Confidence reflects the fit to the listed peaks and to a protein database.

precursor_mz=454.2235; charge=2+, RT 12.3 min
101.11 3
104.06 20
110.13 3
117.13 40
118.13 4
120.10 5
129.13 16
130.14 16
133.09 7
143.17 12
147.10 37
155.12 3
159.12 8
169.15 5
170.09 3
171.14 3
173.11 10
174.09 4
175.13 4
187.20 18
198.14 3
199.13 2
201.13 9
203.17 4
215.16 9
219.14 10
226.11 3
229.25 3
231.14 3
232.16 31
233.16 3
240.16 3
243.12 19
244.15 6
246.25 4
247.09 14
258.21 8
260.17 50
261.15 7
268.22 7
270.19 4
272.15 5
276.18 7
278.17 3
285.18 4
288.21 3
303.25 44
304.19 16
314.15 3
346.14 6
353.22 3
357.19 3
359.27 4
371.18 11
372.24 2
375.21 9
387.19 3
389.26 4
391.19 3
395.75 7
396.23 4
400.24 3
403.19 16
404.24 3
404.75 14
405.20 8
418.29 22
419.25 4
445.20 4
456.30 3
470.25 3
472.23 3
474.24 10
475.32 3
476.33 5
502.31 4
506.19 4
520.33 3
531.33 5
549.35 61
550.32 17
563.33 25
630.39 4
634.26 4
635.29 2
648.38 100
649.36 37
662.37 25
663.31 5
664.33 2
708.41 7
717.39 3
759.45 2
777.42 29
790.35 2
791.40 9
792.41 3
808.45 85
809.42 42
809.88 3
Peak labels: 147.10 y1 +K, 246.25 y2 +V, 303.25 y3 +G, 418.29 y4 +D, 549.35 y5 +M, 648.38 y6 +V, 808.45 y7 +C[Carbamidomethyl], 404.75 y7++, 260.17 b2 +VC[Carbamidomethyl], 359.27 b3 +V, 662.37 b6 +MDG, 129.13 y1-H2O, 229.25 y2-NH3, 400.24 y4-H2O, 531.33 y5-H2O, 630.39 y6-H2O, 791.40 y7-NH3, 243.12 b2-NH3, 472.23 b4-H2O, 232.16 a2, 104.06 immonium M, 419.25 y4 13C, 550.32 y5 13C, 649.36 y6 13C, 663.31 b6 13C, 792.41 y7-NH3 13C, 809.42 y7 13C
Candidate sequences:
1. VC[Carbamidomethyl]VMDGVK - confident
Elemental formula: C37H66N10O12S2
Calculated mass: 906.4303 Da
Precursor error: +2.4 ppm
Explained intensity: 58%
Bonds covered: 7 of 7
Residues the ladder does not order: none

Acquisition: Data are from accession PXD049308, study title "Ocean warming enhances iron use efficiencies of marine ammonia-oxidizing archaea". organism=Nitrosopumilus maritimus SCM1. Sample details: strain: SCM1; material: whole cells; medium: trace metal clean medium with 1 mM ammonia. Peptides were generated by digestion with trypsin. Instrument for these spectra: Orbitrap Fusion. Fragments were measured at unit resolution, so match them within 0.5 m/z.